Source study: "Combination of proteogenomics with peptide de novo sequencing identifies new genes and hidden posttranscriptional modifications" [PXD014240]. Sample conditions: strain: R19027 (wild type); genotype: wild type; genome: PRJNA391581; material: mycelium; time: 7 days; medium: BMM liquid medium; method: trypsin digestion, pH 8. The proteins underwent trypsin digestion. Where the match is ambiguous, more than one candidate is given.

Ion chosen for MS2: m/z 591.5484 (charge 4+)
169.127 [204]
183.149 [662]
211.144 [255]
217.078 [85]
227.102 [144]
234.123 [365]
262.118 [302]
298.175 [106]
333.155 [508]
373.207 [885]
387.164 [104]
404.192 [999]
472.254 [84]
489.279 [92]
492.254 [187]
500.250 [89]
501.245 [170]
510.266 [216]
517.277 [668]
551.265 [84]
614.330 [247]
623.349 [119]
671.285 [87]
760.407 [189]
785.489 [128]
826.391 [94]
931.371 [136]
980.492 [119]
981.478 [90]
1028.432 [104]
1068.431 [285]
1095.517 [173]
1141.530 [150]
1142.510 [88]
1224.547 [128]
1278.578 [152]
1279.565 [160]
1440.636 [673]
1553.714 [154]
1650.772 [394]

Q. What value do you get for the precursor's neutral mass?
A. Applying (m/z − 1.00728) × 4 yields 2362.164 Da.

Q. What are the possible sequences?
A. NFAAIPVPLSEEDGYHIHPEK - 99%

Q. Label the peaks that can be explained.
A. 183.149 internal IP-CO | 211.144 internal IP | 227.102 internal PE | 234.123 a2 | 262.118 b2 | 298.175 internal PLS | 333.155 b3 | 373.207 y3 | 387.164 b4-NH3 | 404.192 b4 | 489.279 a5 | 492.254 y4-H2O | 500.250 b5-NH3 | 510.266 y4 | 517.277 b5 | 614.330 b6 | 623.349 y5 | 671.285 internal PLSEED | 760.407 y6 | 980.492 y8 | 1095.517 y9 | 1440.636 y12 | 1553.714 y13 | 1650.772 y14

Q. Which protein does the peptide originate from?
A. Aminotransferase class I/classII large domain-containing protein (SMACR_07234, A0A8S8ZL35), residues 201 to 221.

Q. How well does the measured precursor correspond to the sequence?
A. The error is +2.2 ppm, given a calculated m/z of 591.5471.